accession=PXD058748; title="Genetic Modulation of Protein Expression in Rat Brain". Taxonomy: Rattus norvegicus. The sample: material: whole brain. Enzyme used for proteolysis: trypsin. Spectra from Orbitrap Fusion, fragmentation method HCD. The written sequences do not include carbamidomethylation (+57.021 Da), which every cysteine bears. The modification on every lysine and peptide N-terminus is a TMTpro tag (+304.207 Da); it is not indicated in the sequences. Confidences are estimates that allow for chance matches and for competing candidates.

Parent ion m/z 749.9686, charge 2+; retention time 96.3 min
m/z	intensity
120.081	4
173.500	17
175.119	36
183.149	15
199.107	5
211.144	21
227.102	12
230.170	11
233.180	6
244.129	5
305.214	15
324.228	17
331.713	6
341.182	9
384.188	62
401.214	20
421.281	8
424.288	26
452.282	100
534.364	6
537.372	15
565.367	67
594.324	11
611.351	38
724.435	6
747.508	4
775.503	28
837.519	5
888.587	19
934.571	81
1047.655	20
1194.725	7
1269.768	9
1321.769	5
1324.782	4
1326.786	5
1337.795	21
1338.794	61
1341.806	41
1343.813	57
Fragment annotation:
| m/z | ion |
|---|---|
| 175.12 | y_1 +R |
| 401.21 | y_3 +PE |
| 611.35 | y_5 +PI |
| 724.44 | y_6 +I |
| 837.52 | y_7 +L |
| 934.57 | y_8 +P |
| 1047.66 | y_9 +I |
| 452.28 | b_1 +F |
| 565.37 | b_2 +I |
| 775.50 | b_4 +PL |
| 888.59 | b_5 +I |
| 384.19 | y_3-17 |
| 594.32 | y_5-17 |
| 424.29 | a_1 |
| 537.37 | a_2 |
| 747.51 | a_4 |
| 183.15 | internal IP-28 |
| 199.11 | internal PE-28 |
| 211.14 | internal IP |
| 227.10 | internal PE |
| 324.23 | internal IPL |
| 421.28 | internal PLIP |
| 534.36 | internal PLIPI |
| 120.08 | imm(F) |
| 305.21 | whole tag |
Putative peptide: FIPLIPIPER (99%)
Calculated monoisotopic mass: 1497.9244 Da; Error: -1.2 ppm; Share of listed intensity explained: 71%; Backbone bonds with an ion: 7 of 9; Protein's organism: Rattus norvegicus